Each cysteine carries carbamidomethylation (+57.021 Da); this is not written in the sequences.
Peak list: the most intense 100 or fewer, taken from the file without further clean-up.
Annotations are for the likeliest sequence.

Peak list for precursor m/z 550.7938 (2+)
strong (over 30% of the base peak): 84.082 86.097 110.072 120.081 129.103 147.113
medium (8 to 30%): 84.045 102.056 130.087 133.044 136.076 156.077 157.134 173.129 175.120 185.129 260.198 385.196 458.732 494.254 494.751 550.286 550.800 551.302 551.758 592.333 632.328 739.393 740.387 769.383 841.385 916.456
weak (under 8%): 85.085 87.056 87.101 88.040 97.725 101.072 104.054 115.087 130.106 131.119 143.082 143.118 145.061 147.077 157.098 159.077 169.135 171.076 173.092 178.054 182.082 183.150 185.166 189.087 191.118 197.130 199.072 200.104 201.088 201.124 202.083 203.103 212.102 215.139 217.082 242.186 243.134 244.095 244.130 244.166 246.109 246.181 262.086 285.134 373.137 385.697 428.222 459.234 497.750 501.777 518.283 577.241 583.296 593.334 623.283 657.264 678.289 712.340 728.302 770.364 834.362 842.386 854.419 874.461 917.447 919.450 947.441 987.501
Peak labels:
y1	147.113
y2	260.198
y4	518.283
y5	632.328
y6	769.383
y6++	385.196
y7	916.456
y7++	458.732
y8	987.501
y8++	494.254
b2	185.129
b5	583.296
b6	712.340
b7	841.385
y1-H2O	129.103
y1-NH3	130.087
y2-H2O	242.186
a2	157.134
int(EI-CO)	215.139
int(EI)	243.134
int(NE)	244.095
int(FH)	285.134
int(NEE)	373.137
immonium E-H2O	84.045
immonium K-NH3	84.082
immonium L/I	86.097
immonium N	87.056
immonium E	102.056
immonium H	110.072
immonium F	120.081
immonium K-NH3 isotope	85.085
immonium L/I isotope	87.101
y1-H2O isotope	130.106
y6++ isotope	385.697
y7++ isotope	459.234
y8++ isotope	494.751
b7 isotope	842.386
Putative IDs:
1) IAFHNEEIK (prob. 0.99)
Calculated monoisotopic mass: 1099.5662 Da
Mass error: +6.2 ppm
Protein: Roadblock/LAMTOR2 domain-containing protein (NEMVEDRAFT_v1g233061, A7SDX4)
Protein positions: 62-70
Stretches of unproven order: none

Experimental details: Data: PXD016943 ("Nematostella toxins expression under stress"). The sample is from Nematostella vectensis. Sample details: material: whole polyps (3 females pooled); strain: North Carolina population; treatment: control (20 °C, normal conditions). Digestion protease: trypsin. The mass spectrometer used was Q Exactive, with HCD as the fragmentation method.